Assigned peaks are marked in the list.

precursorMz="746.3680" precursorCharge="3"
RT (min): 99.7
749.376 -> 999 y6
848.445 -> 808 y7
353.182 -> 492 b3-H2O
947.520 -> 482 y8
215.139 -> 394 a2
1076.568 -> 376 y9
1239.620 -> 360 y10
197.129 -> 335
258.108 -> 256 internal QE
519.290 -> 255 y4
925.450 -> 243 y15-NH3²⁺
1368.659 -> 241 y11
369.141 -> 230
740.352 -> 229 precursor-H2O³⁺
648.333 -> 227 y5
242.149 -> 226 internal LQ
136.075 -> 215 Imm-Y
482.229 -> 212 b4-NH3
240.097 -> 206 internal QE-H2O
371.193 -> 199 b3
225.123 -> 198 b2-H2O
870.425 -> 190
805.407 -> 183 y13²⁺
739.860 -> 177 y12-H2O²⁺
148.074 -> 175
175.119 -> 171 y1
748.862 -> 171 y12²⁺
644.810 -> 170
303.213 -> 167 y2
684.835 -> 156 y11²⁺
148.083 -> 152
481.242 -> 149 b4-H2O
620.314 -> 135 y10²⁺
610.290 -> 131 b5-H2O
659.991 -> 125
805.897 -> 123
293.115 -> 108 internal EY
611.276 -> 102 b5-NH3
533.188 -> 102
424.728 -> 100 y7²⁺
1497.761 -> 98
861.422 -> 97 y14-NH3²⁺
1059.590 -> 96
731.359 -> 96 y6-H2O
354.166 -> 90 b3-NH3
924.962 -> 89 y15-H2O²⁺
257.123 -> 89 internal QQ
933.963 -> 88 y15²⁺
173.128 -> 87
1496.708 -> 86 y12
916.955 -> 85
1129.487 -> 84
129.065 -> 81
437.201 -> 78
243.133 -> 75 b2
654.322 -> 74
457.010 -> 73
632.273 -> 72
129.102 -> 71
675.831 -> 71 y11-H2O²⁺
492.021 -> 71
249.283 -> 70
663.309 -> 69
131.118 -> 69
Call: ELQQELQEYEVVTESEKR
Assignment confidence: near certain
Also possible: none in contention
Modified residues: none
Chemical formula: C95H153N25O37
Theoretical neutral mass: 2236.0859 Da
Precursor error: -1.7 ppm
Intensity explained: 77%
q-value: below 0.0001
Protein match: Synapse-associated protein 1 (SYAP1, Q96A49)
Neutral mass: 2236.082 Da
Order not shown by the fragments: E1-L2, Q4-E5, S15-E16

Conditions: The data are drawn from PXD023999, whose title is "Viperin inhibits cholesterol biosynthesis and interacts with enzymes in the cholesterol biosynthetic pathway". The specimen is from Homo sapiens. Conditions of this sample: strain: HEK293T; material: cells; genotype: 3x-FLAG empty vector; treatment: anti-FLAG pull-down; extract: anti-FLAG immunoprecipitation. Proteins were subjected to digestion with trypsin. These are HCD spectra acquired on Orbitrap Fusion.